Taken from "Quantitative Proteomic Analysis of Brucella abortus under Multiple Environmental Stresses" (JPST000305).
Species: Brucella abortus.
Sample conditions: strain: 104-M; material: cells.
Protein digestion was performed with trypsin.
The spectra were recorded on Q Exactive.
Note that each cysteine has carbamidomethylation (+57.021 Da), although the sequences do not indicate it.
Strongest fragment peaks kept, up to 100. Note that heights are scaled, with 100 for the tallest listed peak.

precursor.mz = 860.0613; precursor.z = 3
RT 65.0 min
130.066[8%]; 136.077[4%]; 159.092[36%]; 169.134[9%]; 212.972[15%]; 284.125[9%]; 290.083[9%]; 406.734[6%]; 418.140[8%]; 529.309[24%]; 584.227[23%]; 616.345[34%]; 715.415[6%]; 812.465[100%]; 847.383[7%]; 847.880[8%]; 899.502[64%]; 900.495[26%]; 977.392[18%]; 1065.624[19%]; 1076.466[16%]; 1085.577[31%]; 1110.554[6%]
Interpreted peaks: 529.309 y5, 616.345 y6 +S, 715.415 y7 +V, 812.465 y8 +P, 406.734 y8++, 899.502 y9 +S, 1085.577 y10 +W, 284.125 b3 +DPA, 977.392 b9, 1076.466 b10 +V, 290.083 int. CE, 418.140 int. CEQ, 136.077 imm. Y, 159.092 imm. W
First choice: DPAWTADGYVCEQWSPVSPVTGR, 0.90
Elemental formula: C114H164N30O37S | Monoisotopic mass: 2577.1594 Da | Error: +1.0 ppm | Protein match: HemY N-terminal domain-containing protein (BruAb1_1861, Q57B11) | Measured neutral mass: 2577.162 Da